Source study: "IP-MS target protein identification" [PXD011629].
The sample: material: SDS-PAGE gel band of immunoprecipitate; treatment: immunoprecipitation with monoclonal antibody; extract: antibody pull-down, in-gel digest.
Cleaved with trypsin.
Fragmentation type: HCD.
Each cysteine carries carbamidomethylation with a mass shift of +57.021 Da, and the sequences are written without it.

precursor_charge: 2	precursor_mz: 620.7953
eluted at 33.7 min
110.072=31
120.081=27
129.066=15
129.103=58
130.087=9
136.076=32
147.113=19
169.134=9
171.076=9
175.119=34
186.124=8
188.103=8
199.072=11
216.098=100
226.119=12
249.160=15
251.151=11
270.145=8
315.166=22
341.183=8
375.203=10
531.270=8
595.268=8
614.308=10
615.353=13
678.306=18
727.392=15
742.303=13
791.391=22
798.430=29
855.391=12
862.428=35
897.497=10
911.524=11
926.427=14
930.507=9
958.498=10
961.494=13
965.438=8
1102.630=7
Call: TNVALM(+15.99)CM(+15.99)LR
Reliability: 0.99
Other possibilities: none in contention
Molecular formula: C49H89N15O16S3; Monoisotopic mass: 1239.5774 Da; Mass error: -1.1 ppm; Intensity explained: 44%; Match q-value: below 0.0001; Protein match: U5 small nuclear ribonucleoprotein 200 kDa helicase (SNRNP200, O75643); Protein positions: 510-519; Taxon: Homo sapiens; Order not shown by the fragments: T1-N2, C7-L9
Matched peaks: 216.098 [b2], 862.428 [y7-CH4SO], 175.119 [y1], 791.391 [y6-CH4SO], 315.166 [b3], 678.306 [y5-CH4SO], 926.427 [y7], 742.303 [y5], 961.494 [y8-CH4SO], 855.391 [y6], 199.072 [b2-NH3], 595.268 [y4], 188.103 [a2], 531.270 [y4-CH4SO]